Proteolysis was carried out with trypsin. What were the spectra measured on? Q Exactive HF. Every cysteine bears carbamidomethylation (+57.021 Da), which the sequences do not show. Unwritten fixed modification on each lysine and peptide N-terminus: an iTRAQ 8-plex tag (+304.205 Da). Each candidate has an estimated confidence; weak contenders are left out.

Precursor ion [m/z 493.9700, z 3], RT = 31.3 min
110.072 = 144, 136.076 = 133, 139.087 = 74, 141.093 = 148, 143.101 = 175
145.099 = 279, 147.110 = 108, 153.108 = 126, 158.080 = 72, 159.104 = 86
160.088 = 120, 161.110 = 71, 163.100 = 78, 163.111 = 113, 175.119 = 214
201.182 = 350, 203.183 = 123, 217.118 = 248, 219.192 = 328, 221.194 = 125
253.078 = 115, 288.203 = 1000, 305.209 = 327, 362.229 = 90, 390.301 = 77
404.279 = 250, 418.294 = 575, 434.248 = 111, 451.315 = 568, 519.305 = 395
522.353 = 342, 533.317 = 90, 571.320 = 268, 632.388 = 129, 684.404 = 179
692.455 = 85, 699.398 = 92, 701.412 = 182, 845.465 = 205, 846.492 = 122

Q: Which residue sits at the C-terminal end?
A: Lysine [K].

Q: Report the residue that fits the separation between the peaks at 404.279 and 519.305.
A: The interval measures 115.026 and matches aspartate (D), residue mass 115.027.

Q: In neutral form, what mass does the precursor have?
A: 1478.888 Da [(m/z − 1.00728) × 3].

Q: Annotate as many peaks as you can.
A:
451.315: y1 +K
522.353: y2 +A
692.455: y4 +GL
404.279: b1 +V
519.305: b2 +D
845.465: b6
699.398: b4-H2O
305.209: whole tag

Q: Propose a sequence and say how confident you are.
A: VDPTAGLAK (firm)